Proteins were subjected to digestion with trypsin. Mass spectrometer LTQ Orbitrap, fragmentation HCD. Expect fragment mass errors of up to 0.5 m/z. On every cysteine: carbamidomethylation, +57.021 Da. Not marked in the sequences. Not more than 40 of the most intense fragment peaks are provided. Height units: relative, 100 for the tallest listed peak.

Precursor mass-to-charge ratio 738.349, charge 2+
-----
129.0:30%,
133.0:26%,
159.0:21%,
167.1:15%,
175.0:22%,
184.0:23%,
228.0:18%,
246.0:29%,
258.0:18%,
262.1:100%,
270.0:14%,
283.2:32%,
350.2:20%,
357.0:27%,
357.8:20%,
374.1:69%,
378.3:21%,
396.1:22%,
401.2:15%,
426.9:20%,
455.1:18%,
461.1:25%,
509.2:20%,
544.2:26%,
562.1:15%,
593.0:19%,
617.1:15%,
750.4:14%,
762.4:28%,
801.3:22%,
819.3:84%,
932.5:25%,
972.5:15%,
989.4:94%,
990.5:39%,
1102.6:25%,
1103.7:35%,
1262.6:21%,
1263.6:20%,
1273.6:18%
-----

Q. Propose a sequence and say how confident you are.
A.
- VNCIGIGAENADSR 99%

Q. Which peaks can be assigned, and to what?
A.
* 175.0 = y1
* 262.1 = y2
* 357.0 = b3-NH3
* 374.1 = b3
* 401.2 = y8-H2O^2
* 544.2 = b5
* 562.1 = y5
* 762.4 = y7
* 801.3 = y8-H2O
* 819.3 = y8
* 932.5 = y9
* 989.4 = y10
* 990.5 = y10 13C
* 1102.6 = y11
* 1262.6 = y12
* 1263.6 = y12 13C

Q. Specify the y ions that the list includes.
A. y1, y2, y5, y7, y8, y9, y10, y11 and y12.

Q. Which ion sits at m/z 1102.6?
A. The ion at m/z 1102.6 is y11, corresponding to the last 11 residues (IGIGAENADSR), charge 1+.

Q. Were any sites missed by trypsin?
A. Zero.